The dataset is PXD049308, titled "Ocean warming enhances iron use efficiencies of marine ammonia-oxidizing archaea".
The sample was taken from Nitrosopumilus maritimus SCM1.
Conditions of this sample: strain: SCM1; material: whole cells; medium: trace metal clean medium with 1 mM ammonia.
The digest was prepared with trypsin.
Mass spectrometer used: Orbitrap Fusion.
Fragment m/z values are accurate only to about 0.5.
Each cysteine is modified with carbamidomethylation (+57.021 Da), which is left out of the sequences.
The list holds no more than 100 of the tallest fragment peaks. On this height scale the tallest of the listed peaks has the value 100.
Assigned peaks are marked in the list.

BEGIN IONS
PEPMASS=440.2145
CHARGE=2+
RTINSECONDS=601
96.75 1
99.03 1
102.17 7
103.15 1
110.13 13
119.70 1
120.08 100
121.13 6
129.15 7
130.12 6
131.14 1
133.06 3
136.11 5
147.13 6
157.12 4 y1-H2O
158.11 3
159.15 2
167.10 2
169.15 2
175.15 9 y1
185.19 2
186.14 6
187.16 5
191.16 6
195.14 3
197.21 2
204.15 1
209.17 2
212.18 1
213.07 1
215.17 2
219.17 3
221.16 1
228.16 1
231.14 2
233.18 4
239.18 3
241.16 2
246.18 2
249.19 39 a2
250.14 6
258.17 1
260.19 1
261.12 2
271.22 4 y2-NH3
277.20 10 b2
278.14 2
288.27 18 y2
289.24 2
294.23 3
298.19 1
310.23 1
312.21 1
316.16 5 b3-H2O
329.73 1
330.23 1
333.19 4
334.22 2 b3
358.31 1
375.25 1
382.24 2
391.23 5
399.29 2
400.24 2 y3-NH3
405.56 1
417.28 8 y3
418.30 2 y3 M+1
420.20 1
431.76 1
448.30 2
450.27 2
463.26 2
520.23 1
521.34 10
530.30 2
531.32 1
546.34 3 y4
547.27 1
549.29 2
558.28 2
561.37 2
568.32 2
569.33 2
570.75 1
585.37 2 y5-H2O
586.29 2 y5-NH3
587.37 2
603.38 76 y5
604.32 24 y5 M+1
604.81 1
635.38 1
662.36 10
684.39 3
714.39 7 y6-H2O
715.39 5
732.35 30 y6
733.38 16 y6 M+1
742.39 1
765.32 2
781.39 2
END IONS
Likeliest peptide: FEGEELR, near certain, 99%
Molecular formula: C38H58N10O14; Theoretical neutral mass: 878.4134 Da; Precursor error: +1.2 ppm; Explained intensity: 45%; Cleavages seen: 6 of 6; Protein's organism: Nitrosopumilus maritimus; Order not shown by the fragments: none